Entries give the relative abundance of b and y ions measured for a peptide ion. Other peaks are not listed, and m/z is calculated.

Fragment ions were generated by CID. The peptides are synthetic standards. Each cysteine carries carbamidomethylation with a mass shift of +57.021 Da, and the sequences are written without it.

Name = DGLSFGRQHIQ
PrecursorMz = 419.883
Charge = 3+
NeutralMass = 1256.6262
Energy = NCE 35
# m/z (Th),Rel. Int. %,ion
147.08,2,y1
173.06,4,b2
199.11,1,y3^2
260.16,2,y2
263.14,1,y4^2
286.14,3,b3
341.19,1,y5^2
367.19,1,b7^2
369.70,12,y6^2
373.17,1,b4
397.22,1,y3
431.21,1,b8^2
443.24,19,y7^2
486.75,100,y8^2
499.74,5,b9^2
520.24,1,b5
525.28,1,y4
543.30,38,y9^2
556.29,4,b10^2
571.81,16,y10^2
577.26,1,b6
733.36,1,b7
738.40,1,y6
861.42,1,b8
885.47,1,y7
998.48,1,b9

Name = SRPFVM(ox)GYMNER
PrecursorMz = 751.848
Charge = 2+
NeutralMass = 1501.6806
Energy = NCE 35
# m/z (Th),Rel. Int. %,ion
244.14,28,b2
304.16,6,y2
341.19,2,b3
385.17,3,y6^2
396.20,1,b7^2
418.20,4,y3
488.26,8,b4
508.22,5,y8^2
543.25,2,b9^2
549.24,5,y4
581.75,3,y9^2
587.33,19,b5
630.28,21,y10^2
664.79,15,b11^2
708.33,23,y11^2
712.31,26,y5
734.37,100,b6
769.33,2,y6
916.37,24,y7
954.45,2,b8
1015.43,12,y8
1085.49,9,b9
1162.50,3,y9
1199.53,3,b10
1259.55,89,y10
1328.58,25,b11

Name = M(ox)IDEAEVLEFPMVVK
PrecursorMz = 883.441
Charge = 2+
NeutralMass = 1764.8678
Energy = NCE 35
# m/z (Th),Rel. Int. %,ion
246.18,1,y2
261.13,2,b2
345.25,4,y3
376.15,7,b3
425.23,1,y7^2
476.29,3,y4
505.20,9,b4
531.31,2,y9^2
573.34,68,y5
576.23,11,b5
631.35,1,y11^2
705.28,20,b6
720.41,87,y6
753.38,1,y13^2
804.34,52,b7
849.45,75,y7
917.43,32,b8
962.54,100,y8
1046.47,54,b9
1061.61,46,y9
1190.65,38,y10
1193.54,47,b10
1261.69,24,y11
1290.59,2,b11
1390.73,8,y12
1421.63,4,b12
1505.76,18,y13
1520.70,17,b13
1618.84,1,y14
1619.77,10,b14

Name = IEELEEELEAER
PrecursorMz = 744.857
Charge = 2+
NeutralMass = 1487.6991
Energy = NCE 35
# m/z (Th),Rel. Int. %,ion
243.13,31,b2
304.16,18,y2
372.18,51,b3
373.69,1,y6^2
375.20,65,y3
438.21,2,y7^2
485.26,28,b4
504.24,98,y4
559.27,1,y9^2
614.30,37,b5
617.33,68,y5
623.79,17,y10^2
688.31,7,y11^2
746.37,1,y6
872.39,34,b7
875.41,100,y7
985.47,47,b8
1004.45,95,y8
1114.52,41,b9
1117.54,41,y9
1185.55,15,b10
1246.58,62,y10
1314.59,13,b11
1375.62,3,y11

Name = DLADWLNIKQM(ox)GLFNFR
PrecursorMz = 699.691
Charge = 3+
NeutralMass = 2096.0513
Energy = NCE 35
# m/z (Th),Rel. Int. %,ion
229.12,7,b2
292.15,1,y4^2
300.16,7,b3
322.19,3,y2
377.21,1,y6^2
415.18,10,b4
436.23,6,y3
450.72,4,y7^2
514.75,5,y8^2
535.29,2,b9^2
578.80,68,y9^2
583.30,29,y4
599.32,7,b10^2
601.26,20,b5
635.34,18,y10^2
672.83,26,b11^2
692.36,41,y11^2
696.38,1,y5
714.35,12,b6
748.91,68,y12^2
753.40,14,y6
757.89,14,b13^2
828.39,5,b7
831.42,6,b14^2
841.95,47,y13^2
888.44,3,b15^2
899.46,63,y14^2
900.44,29,y7
934.98,100,y15^2
941.47,23,b8
961.98,4,b16^2
1028.50,2,y8
1069.57,3,b9
1156.59,2,y9
1197.63,1,b10
1269.68,1,y10
1401.68,1,b12

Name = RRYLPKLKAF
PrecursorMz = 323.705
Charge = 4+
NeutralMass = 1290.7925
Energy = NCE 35
# m/z (Th),Rel. Int. %,ion
157.11,3,b2^2
159.43,1,b3^3
166.09,26,y1
183.11,1,y3^2
197.12,2,b4^3
235.15,1,y6^3
237.12,5,y2
238.64,5,b3^2
239.65,27,y4^2
272.17,15,b6^3
272.85,3,y7^3
295.18,61,b4^2
309.87,21,b7^3
313.21,14,b2
327.20,1,y8^3
343.71,45,b5^2
352.57,100,b8^3
365.22,19,y3
376.25,38,b9^3
379.24,1,y9^3
407.76,89,b6^2
408.77,10,y7^2
464.30,5,b7^2
476.27,1,b3
478.30,27,y4
528.35,5,b8^2
589.36,1,b4
606.40,1,y5
686.41,1,b5
816.53,1,y7

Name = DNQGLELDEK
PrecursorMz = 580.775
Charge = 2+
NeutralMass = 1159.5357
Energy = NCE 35
# m/z (Th),Rel. Int. %,ion
230.08,12,b2
276.16,16,y2
317.16,1,y5^2
358.14,14,b3
391.18,31,y3
402.21,1,y7^2
415.16,9,b4
466.24,43,y8^2
504.27,38,y4
523.26,10,y9^2
528.24,23,b5
633.31,79,y5
657.28,13,b6
746.39,21,y6
770.37,13,b7
803.41,100,y7
885.39,15,b8
931.47,27,y8
1014.44,6,b9
1045.52,1,y9

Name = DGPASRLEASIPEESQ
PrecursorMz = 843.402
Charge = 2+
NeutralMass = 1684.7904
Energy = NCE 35
# m/z (Th),Rel. Int. %,ion
234.11,1,y2
270.11,1,b3
341.15,1,b4
363.15,1,y3
428.18,1,b5
449.22,1,b9^2
492.19,1,y4
549.28,1,b11^2
584.28,2,b6
589.25,95,y5
629.82,1,y11^2
662.33,1,b13^2
673.33,1,y12^2
697.36,4,b7
702.33,7,y6
726.85,1,b14^2
757.38,4,y14^2
770.37,10,b15^2
785.89,8,y15^2
789.36,8,y7
826.41,15,b8
860.40,3,y8
897.44,9,b9
984.47,8,b10
989.44,1,y9
1097.56,100,b11
1102.53,3,y10
1194.61,1,b12
1258.63,1,y11
1323.65,2,b13
1345.66,1,y12
1416.70,1,y13
1452.70,2,b14
1513.75,1,y14
1539.73,1,b15
1570.77,1,y15

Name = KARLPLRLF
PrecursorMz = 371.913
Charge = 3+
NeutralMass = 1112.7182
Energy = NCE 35
# m/z (Th),Rel. Int. %,ion
166.09,2,y1
178.62,1,b3^2
200.14,1,b2
218.14,1,y3^2
235.17,1,b4^2
279.17,2,y2
283.69,1,b5^2
323.21,8,y5^2
340.23,1,b6^2
356.24,1,b3
379.75,1,y6^2
418.28,1,b7^2
435.27,4,y3
457.80,6,y7^2
469.32,1,b4
493.32,100,y8^2
548.36,3,y4
566.38,1,b5
645.41,3,y5
679.46,1,b6
758.49,1,y6
914.59,1,y7

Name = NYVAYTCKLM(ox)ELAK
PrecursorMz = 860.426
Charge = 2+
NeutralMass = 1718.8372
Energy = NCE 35
# m/z (Th),Rel. Int. %,ion
278.11,9,b2
331.23,25,y3
377.18,64,b3
424.75,17,y7^2
448.22,43,b4
460.28,16,y4
555.29,10,y9^2
557.27,12,b9^2
607.31,38,y5
611.28,12,b5
636.82,21,y10^2
672.34,61,y11^2
695.31,37,b11^2
712.33,20,b6
720.40,32,y6
721.87,82,y12^2
751.85,12,b12^2
787.37,29,b13^2
803.40,35,y13^2
848.49,24,y7
872.36,11,b7
1000.46,17,b8
1008.52,62,y8
1109.57,100,y9
1113.54,45,b9
1260.58,9,b10
1272.63,73,y10
1343.67,94,y11
1389.62,20,b11
1442.74,19,y12
1502.70,18,b12
1573.74,21,b13

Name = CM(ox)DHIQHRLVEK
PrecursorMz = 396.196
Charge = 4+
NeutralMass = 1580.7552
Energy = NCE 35
# m/z (Th),Rel. Int. %,ion
147.11,7,y1
188.12,1,y3^2
215.47,1,y5^3
261.16,1,y6^3
276.16,1,y2
280.58,6,b4^2
303.85,2,y7^3
308.07,3,b2
313.46,2,b7^3
337.13,3,b5^2
341.54,38,y8^3
375.22,6,y3
387.23,100,y9^3
391.24,25,y6^2
403.19,2,b9^3
423.10,7,b3
425.57,47,y10^3
436.21,4,b10^3
455.27,26,y7^2
474.58,19,y11^3
479.22,70,b11^3
488.31,3,y4
511.81,23,y8^2
560.16,12,b4
580.34,1,y9^2
604.28,1,b9^2
637.85,1,y10^2
653.81,2,b10^2
673.24,2,b5
711.37,1,y11^2
781.47,1,y6
801.30,1,b6

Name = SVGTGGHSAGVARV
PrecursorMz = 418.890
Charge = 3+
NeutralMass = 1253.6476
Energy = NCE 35
# m/z (Th),Rel. Int. %,ion
173.12,1,y3^2
187.11,10,b2
222.65,1,y4^2
244.13,1,b3
251.16,1,y5^2
274.19,1,y2
286.68,1,y6^2
298.64,1,b7^2
330.20,1,y7^2
342.16,1,b8^2
345.18,1,b4
345.22,1,y3
377.68,1,b9^2
398.72,1,y8^2
402.20,1,b5
406.19,1,b10^2
427.24,1,y9^2
444.29,1,y4
455.72,5,b11^2
455.75,5,y10^2
491.24,1,b12^2
501.31,1,y5
506.27,2,y11^2
534.78,100,y12^2
569.29,1,b13^2
572.35,1,y6
584.32,1,y13^2
596.28,1,b7
659.38,1,y7
683.31,1,b8
754.35,1,b9
796.44,1,y8
811.37,1,b10
853.46,1,y9
910.44,1,b11
910.49,1,y10

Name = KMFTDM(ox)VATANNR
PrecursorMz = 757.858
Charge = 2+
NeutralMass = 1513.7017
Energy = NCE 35
# m/z (Th),Rel. Int. %,ion
260.14,7,b2
289.16,4,y2
373.20,4,y7^2
385.66,7,b6^2
403.20,23,y3
407.21,9,b3
435.20,2,b7^2
470.72,3,b8^2
474.24,33,y4
504.23,4,y9^2
508.26,3,b4
521.24,4,b9^2
554.76,8,y10^2
575.29,79,y5
613.78,3,b11^2
623.29,79,b5
628.29,19,y11^2
646.33,100,y6
670.80,6,b12^2
693.81,43,y12^2
745.40,43,y7
770.32,4,b6
869.39,26,b7
892.43,79,y8
940.43,28,b8
1007.46,30,y9
1041.47,12,b9
1108.51,44,y10
1112.51,13,b10
1226.55,5,b11
1255.57,47,y11
1340.60,5,b12
1386.61,31,y12

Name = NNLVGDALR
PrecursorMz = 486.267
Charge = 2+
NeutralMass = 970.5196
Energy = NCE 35
# m/z (Th),Rel. Int. %,ion
175.12,4,y1
229.09,30,b2
288.20,3,y2
342.18,73,b3
359.24,5,y3
372.22,1,y7^2
429.25,2,y8^2
441.25,51,b4
474.27,6,y4
498.27,2,b5
531.29,99,y5
613.29,3,b6
630.36,100,y6
684.33,2,b7
743.44,34,y7
797.42,2,b8
857.48,1,y8